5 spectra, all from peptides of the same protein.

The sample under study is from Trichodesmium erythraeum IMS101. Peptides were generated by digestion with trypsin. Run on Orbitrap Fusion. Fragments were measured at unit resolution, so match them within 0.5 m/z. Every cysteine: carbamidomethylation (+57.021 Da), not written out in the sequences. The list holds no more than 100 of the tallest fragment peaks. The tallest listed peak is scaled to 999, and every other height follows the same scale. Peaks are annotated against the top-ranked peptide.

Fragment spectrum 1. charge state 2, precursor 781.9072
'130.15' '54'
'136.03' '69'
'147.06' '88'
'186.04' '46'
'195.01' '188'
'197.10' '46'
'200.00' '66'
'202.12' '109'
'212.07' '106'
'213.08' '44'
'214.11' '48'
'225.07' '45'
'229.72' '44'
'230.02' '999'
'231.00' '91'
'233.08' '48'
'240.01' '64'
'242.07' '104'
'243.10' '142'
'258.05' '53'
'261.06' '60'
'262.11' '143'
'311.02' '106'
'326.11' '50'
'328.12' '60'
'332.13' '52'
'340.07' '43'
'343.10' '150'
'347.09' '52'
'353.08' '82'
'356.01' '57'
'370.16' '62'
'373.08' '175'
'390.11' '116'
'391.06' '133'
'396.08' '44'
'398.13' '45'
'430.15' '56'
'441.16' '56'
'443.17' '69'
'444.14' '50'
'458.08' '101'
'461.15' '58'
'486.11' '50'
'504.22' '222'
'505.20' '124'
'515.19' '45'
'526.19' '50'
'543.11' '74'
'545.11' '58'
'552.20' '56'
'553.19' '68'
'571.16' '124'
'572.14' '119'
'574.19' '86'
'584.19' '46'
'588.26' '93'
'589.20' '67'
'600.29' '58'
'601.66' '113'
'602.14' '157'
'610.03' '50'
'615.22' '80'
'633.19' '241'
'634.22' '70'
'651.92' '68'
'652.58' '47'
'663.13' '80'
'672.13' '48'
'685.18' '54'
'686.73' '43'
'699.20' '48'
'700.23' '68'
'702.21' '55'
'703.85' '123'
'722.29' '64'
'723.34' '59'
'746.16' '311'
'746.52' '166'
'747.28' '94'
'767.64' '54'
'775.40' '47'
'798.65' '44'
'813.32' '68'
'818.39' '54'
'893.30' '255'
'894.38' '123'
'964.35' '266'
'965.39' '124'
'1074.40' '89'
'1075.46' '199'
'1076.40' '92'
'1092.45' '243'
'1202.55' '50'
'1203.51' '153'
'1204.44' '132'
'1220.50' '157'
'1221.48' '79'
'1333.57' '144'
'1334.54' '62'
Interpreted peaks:
147.06: y1
262.11: y2
391.06: y3
504.22: y4
633.19: y5
746.16: y6
893.30: y7
964.35: y8
1092.45: y9
1220.50: y10
1333.57: y11
230.02: b2
343.10: b3
373.08: y3-18
486.11: y4-18
615.22: y5-18
1074.40: y9-18
1075.46: y9-17
1202.55: y10-18
1203.51: y10-17
212.07: b2-18
326.11: b3-17
202.12: a2
443.17: a4
571.16: a5
634.22: y5+i
894.38: y7+i
965.39: y8+i
1076.40: y9-17+i
1204.44: y10-17+i
1221.48: y10+i
1334.54: y11+i
Candidate: TQIQQAFLELEDK
Confidence in the match: near certain

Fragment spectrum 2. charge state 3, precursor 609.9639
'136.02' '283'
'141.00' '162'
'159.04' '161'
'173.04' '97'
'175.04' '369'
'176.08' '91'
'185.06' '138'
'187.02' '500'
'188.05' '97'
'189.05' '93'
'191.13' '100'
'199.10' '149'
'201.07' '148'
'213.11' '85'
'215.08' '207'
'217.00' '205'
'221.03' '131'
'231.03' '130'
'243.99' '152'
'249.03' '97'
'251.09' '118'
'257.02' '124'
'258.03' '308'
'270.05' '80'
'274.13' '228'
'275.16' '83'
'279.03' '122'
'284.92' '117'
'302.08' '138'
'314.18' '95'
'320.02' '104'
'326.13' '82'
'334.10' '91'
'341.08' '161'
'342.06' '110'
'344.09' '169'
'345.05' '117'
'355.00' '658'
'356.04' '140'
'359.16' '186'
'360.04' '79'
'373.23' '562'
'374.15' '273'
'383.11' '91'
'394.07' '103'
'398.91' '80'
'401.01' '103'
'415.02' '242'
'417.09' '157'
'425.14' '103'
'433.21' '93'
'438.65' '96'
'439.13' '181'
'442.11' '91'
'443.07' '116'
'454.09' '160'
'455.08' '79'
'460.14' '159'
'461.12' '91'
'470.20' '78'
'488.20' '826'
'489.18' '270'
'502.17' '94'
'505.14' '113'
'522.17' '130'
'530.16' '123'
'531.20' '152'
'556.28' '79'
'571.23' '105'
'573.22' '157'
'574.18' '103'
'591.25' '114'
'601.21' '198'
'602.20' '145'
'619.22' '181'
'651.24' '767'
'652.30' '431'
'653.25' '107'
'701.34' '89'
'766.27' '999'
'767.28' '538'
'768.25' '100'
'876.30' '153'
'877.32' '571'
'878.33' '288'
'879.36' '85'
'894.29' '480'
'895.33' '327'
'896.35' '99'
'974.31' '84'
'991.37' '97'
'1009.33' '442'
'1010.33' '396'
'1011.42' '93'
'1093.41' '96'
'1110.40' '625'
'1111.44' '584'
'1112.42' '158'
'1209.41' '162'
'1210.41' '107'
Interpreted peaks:
175.04: y1
274.13: y2
373.23: y3
488.20: y4
651.24: y5
326.13: y5^2
766.27: y6
894.29: y7
1009.33: y8
505.14: y8^2
1110.40: y9
1209.41: y10
187.02: b2
258.03: b3
619.22: b6
470.20: y4-18
876.30: y7-18
877.32: y7-17
601.21: b6-18
159.04: a2
591.25: a6
136.02: immonium Y
489.18: y4+i
652.30: y5+i
767.28: y6+i
878.33: y7-17+i
895.33: y7+i
1210.41: y10+i
Candidate: ADAFTLVTDQDYDVVR
Confidence in the match: near certain

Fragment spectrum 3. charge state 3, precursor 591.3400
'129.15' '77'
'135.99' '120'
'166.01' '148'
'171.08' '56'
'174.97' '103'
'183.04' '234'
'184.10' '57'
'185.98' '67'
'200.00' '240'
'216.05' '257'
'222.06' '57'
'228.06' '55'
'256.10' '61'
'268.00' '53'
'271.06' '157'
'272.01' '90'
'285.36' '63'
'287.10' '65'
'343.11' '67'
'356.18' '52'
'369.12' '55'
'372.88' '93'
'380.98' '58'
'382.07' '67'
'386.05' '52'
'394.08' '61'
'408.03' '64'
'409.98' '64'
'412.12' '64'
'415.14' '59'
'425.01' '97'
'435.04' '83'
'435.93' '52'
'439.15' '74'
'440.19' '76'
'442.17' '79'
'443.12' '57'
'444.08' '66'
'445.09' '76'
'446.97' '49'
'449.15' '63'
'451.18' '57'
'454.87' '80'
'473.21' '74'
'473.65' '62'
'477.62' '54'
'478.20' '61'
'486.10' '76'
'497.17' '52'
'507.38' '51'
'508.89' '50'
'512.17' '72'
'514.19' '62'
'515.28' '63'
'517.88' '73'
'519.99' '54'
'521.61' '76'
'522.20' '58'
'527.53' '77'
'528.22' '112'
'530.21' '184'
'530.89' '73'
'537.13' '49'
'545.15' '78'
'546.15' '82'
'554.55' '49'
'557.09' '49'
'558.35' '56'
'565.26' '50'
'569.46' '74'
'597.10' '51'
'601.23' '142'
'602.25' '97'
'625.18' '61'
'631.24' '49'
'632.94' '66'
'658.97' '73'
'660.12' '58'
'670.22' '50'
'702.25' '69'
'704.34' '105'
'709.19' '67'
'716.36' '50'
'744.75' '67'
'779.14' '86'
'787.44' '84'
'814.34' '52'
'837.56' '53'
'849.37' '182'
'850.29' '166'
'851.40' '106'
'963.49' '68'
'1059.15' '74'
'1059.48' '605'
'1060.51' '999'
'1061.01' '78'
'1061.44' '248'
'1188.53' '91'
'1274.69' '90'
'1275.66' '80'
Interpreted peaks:
174.97: y1
530.21: y4
601.23: y5
702.25: y6
849.37: y7
1059.48: y9
1274.69: y11
787.44: y15^2
200.00: b2
271.06: b3
135.99: b3^2
512.17: y4-18
183.04: b2-17
1275.66: y11+i
Candidate: AQAGGLSKPIFTALIER
Confidence in the match: near certain

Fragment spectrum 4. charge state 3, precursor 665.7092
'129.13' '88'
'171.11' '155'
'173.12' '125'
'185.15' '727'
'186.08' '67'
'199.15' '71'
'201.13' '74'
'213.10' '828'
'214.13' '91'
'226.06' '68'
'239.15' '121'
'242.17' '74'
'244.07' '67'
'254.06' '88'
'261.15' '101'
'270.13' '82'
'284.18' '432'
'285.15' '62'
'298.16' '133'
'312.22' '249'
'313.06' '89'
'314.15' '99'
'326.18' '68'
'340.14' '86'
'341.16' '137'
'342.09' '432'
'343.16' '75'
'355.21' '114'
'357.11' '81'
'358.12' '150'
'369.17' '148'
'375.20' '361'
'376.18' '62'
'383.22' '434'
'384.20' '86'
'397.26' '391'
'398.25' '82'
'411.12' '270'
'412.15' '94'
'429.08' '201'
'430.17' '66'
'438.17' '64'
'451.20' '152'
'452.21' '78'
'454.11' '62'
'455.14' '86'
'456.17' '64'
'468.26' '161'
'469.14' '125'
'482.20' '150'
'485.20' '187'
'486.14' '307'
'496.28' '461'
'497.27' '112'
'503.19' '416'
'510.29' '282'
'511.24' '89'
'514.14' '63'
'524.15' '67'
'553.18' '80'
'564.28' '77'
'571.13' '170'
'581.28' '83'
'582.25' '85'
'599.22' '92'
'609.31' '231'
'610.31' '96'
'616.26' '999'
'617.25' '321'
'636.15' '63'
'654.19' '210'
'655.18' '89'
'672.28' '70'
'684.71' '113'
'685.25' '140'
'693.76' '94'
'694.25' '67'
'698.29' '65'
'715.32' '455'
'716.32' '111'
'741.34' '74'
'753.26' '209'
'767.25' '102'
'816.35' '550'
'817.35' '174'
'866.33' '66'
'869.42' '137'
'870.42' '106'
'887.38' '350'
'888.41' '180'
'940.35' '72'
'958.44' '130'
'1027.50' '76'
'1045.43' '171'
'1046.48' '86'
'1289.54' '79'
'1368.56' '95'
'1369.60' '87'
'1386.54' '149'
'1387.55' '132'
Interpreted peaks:
261.15: y2
375.20: y3
503.19: y4
616.26: y5
715.32: y6
816.35: y7
887.38: y8
958.44: y9
1045.43: y10
1289.54: y12
1386.54: y13
693.76: y13^2
213.10: b2
312.22: b3
383.22: b4
496.28: b5
609.31: b6
244.07: y2-17
357.11: y3-18
485.20: y4-18
486.14: y4-17
599.22: y5-17
698.29: y6-17
869.42: y8-18
1027.50: y10-18
514.14: y10-18^2
636.15: y12-18^2
741.34: y14-18^2
510.29: b10-18^2
185.15: a2
284.18: a3
355.21: a4
468.26: a5
358.12: y3-17 or y6^2
581.28: b12-18^2 or a6
376.18: y3+i
384.20: b4+i
497.27: b5+i
610.31: b6+i
617.25: y5+i
716.32: y6+i
817.35: y7+i
888.41: y8+i
1046.48: y10+i
1387.55: y13+i
Candidate: LVVALLPDESAATVIQNNK
Confidence in the match: near certain

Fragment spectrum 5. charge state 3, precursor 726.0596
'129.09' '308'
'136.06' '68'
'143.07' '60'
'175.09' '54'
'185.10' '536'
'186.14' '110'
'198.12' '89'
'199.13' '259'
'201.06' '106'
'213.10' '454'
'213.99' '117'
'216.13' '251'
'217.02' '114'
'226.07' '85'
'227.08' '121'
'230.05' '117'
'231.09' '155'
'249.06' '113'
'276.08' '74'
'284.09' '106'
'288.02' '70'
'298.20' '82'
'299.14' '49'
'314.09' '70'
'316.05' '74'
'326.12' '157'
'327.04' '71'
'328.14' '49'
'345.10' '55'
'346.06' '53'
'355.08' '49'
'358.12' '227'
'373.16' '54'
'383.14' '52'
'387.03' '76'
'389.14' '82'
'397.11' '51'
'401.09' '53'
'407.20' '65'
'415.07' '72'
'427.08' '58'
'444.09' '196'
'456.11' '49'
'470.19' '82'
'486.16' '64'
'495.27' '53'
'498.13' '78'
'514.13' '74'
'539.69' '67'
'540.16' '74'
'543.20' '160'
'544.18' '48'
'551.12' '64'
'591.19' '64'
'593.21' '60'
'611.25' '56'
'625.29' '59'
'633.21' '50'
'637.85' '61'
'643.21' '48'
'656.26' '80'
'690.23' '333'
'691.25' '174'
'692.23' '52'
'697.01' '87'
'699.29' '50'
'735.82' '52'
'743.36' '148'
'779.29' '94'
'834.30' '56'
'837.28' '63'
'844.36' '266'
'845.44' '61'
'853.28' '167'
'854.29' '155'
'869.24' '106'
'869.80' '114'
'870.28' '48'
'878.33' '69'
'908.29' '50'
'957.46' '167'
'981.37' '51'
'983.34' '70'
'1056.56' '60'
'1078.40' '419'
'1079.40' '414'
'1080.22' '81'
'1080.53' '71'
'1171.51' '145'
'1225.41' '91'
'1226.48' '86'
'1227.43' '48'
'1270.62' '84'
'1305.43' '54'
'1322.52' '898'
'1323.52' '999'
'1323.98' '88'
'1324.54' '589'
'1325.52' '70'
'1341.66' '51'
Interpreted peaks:
175.09: y1
407.20: y3
593.21: y4
690.23: y5
853.28: y6
427.08: y6^2
981.37: y7
1078.40: y8
539.69: y8^2
1225.41: y9
1322.52: y10
869.80: y14^2
213.10: b2
326.12: b3
1323.52: b12
389.14: y3-18
185.10: a2
298.20: a3
136.06: immonium Y
691.25: y5+i
1226.48: y9+i
Candidate: VIIIAESKPFPQYPWTMR
Confidence in the match: near certain

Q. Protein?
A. Phosphonate ABC transporter, periplasmic phosphonate-binding protein (Tery_0366, Q119I9).

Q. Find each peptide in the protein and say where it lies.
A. LVVALLPDESAATVIQNNK (41-59), AQAGGLSKPIFTALIER (198-214), VIIIAESKPFPQYPWTMR (222-239), TQIQQAFLELEDK (248-260), ADAFTLVTDQDYDVVR (268-283).

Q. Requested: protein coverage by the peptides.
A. Of 298 residues, they cover 83 (28%).